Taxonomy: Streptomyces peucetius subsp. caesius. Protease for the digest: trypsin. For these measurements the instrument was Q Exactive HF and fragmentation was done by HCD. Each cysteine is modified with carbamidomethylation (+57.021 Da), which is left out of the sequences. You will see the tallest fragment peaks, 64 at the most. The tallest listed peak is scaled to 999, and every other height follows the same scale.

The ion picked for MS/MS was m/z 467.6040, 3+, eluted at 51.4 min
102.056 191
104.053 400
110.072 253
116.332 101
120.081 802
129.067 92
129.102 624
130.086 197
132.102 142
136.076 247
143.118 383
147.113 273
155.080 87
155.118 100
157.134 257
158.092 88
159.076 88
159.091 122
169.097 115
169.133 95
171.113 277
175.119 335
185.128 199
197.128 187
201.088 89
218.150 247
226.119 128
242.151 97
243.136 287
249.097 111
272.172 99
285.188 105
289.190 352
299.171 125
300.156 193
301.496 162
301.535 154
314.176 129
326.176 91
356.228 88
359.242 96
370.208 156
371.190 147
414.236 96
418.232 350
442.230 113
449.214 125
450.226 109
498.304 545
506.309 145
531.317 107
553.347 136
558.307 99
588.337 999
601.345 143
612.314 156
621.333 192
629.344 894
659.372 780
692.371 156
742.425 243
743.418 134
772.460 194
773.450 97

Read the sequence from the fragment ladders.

Charge 3+ and m/z 467.6040 put the neutral mass of the precursor at 1399.790 Da.

y series | from C-terminus | start H2O + H+ (19.018):
y1 147.113: +128.095 = K
y2 218.150: +71.037 = A
y3 289.190: +71.040 = A
y4 418.232: +129.042 = E
y5 531.317: +113.085 = L/I
y6 588.337: +57.020 = G
y7 659.372: +71.035 = A
y8 772.460: +113.088 = L/I
From the final y ion to the full peptide (MH+): 628.34 = a gap of unknown composition

b-ion series, N-terminus onward, starting at 1.007 (a proton):
b(n) 498.304: +497.297 = a gap of unknown composition
b(n) 629.344: +131.040 = M
b(n) 742.425: +113.081 = L/I

Putting the steps together: [gap 497.297]MLAGLEAAK. This is not a full sequence. Read L as L or I.

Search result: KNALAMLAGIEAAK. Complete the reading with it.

KNALA weighs 497.296, for the gap of 497.297.
Calculated mass 1399.786 Da; observed 1399.790 Da.

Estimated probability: 99%
Peak labels:
mz,ion
102.056,immonium E
104.053,immonium M
129.067,int. AG
129.102,y1-H2O+
130.086,y1-NH3+
143.118,int. GI-CO
147.113,y1+
157.134,int. AL-CO
171.113,int. GI
185.128,int. AL
201.088,int. EA
218.150,y2+
226.119,b2-NH3+
242.151,int. LAG
243.136,int. IE
289.190,y3+
299.171,int. NAL
300.156,int. GIE
370.208,int. NALA
371.190,int. AGIE
418.232,y4+
498.304,b5+
531.317,y5+
588.337,y6+
612.314,b6-NH3+
629.344,b6+
659.372,y7+
742.425,b7+
772.460,y8+